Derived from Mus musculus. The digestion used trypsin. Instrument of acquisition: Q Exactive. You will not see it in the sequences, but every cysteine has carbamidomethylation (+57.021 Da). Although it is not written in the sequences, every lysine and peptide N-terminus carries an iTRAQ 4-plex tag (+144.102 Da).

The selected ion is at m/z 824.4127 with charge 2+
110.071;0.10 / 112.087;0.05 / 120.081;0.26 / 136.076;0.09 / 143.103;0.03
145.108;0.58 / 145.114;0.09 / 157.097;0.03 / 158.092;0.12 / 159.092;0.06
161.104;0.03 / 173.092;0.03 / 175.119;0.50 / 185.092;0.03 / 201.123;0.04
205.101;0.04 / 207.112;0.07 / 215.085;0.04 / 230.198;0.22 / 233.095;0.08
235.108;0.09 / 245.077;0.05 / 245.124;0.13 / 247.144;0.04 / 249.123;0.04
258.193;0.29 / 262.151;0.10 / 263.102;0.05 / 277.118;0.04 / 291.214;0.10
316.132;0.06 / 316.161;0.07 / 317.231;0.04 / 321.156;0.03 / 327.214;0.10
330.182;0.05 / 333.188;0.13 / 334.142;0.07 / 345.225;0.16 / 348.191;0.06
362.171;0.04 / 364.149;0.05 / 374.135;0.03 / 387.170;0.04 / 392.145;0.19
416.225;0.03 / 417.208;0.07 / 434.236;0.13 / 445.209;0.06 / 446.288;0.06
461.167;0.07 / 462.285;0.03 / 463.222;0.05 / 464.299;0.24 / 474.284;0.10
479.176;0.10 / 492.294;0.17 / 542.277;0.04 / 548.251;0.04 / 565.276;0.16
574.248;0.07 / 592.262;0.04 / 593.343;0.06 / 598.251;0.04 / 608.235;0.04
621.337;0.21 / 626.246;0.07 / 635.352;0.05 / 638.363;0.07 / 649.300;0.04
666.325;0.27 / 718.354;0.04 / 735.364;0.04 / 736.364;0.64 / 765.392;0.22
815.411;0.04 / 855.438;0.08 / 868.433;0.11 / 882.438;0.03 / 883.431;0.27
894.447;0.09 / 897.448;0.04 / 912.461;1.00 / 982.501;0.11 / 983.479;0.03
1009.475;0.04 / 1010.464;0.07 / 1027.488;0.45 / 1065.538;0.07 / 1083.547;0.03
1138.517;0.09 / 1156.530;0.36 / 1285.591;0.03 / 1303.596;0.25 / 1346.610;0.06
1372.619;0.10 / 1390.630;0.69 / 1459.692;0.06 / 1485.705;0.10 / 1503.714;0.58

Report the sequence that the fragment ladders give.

Precursor neutral mass is 1646.811 Da (m/z 824.4127, charge state 2+).

y series, C-terminal end first, starting from the mass of water plus a proton (19.018):
y1 175.119: +156.101 = R
y2 262.151: +87.032 = S
y3 333.188: +71.037 = A
y4 434.236: +101.048 = T
y5 565.276: +131.040 = M
y6 666.325: +101.049 = T
y7 765.392: +99.067 = V
y8 912.461: +147.069 = F
y9 1027.488: +115.027 = D
y10 1156.530: +129.042 = E
y11 1303.596: +147.066 = F
y12 1390.630: +87.034 = S
Beyond the last y ion, up to the whole peptide (MH+): 257.19 = L/I with the terminal +144.10

From the N-terminus, the b series, with one proton (1.007) as its origin:
b1 258.193: +257.186 = L/I with the terminal +144.10
b2 345.225: +87.032 = S
b3 492.294: +147.069 = F
b4 621.337: +129.043 = E
b5 736.364: +115.027 = D
b6 883.431: +147.067 = F
b7 982.501: +99.070 = V
b8 1083.547: +101.046 = T

So the match is LSFEDFVTMTASR, and its mass works out to 1646.810 Da. The mass differences alone cannot distinguish L from I.

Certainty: 0.99
Fragment ions: 175.119 [y1], 262.151 [y2], 333.188 [y3], 434.236 [y4], 565.276 [y5], 666.325 [y6], 765.392 [y7], 912.461 [y8], 1027.488 [y9], 1156.530 [y10], 1303.596 [y11], 1390.630 [y12], 258.193 [b1], 345.225 [b2], 492.294 [b3], 621.337 [b4], 736.364 [b5], 883.431 [b6], 982.501 [b7], 1083.547 [b8], 158.092 [y1-17], 245.124 [y2-17], 316.161 [y3-17], 416.225 [y4-18], 417.208 [y4-17], 548.251 [y5-17], 649.300 [y6-17], 894.447 [y8-18], 1009.475 [y9-18], 1010.464 [y9-17], 1138.517 [y10-18], 1285.591 [y11-18], 1372.619 [y12-18], 327.214 [b2-18], 474.284 [b3-18], 718.354 [b5-18], 1065.538 [b8-18], 230.198 [a1], 317.231 [a2], 464.299 [a3], 593.343 [a4], 855.438 [a6], 815.411 [precursor-18^2], 173.092 [TA internal], 201.123 [VT internal], 205.101 [TM-28 internal], 207.112 [SF-28 internal], 215.085 [TM-18 internal], 233.095 [TM internal], 235.108 [SF internal], 245.077 [ED internal], 247.144 [FV internal], 249.123 [FE-28 internal], 263.102 [DF internal], 277.118 [FE internal], 316.132 [TMT-18 internal], 330.182 [FVT-18 internal], 334.142 [TMT internal], 348.191 [FVT internal], 362.171 [DFV internal], 364.149 [SFE internal], 374.135 [FED-18 internal], 392.145 [FED internal], 463.222 [DFVT internal], 479.176 [SFED internal], 112.087 [imm. R-17], 120.081 [imm. F], 145.108 [whole tag]